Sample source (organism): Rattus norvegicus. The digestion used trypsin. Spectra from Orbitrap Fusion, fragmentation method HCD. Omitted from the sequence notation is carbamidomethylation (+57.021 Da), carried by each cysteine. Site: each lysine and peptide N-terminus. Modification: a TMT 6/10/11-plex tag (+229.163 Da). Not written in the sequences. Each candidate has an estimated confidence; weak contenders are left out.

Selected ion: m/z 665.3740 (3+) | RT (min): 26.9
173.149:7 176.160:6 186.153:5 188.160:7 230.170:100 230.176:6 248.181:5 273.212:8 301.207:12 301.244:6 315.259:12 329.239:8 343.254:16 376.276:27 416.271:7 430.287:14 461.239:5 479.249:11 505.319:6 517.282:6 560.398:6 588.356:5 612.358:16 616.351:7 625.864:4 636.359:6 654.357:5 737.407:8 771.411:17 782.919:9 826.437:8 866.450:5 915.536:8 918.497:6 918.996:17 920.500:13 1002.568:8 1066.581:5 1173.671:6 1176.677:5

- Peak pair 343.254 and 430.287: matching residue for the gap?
  The gap equals 87.033 and corresponds to serine (S), which has a residue mass of 87.032.

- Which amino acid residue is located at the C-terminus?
  Lysine, K.

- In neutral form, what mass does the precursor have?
  From (m/z − 1.00728) × 3 we get 1993.100 Da.

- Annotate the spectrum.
  - y1, 376.276
- y2, 505.319
- y3, 636.359
- y4, 737.407
- y5, 866.450
- y6^2, 612.358
- y9^2, 782.919
- y10^2, 826.437
- b1, 343.254
- b2, 430.287
- b5, 771.411
- a1, 315.259
- int KET, 588.356
- tag ion, 230.170

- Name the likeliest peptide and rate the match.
  1) LSPEDKETMEK: very high

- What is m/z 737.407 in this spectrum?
  m/z 737.407 is assigned as y4, that is, the last 4 residues (TMEK), charge 1+.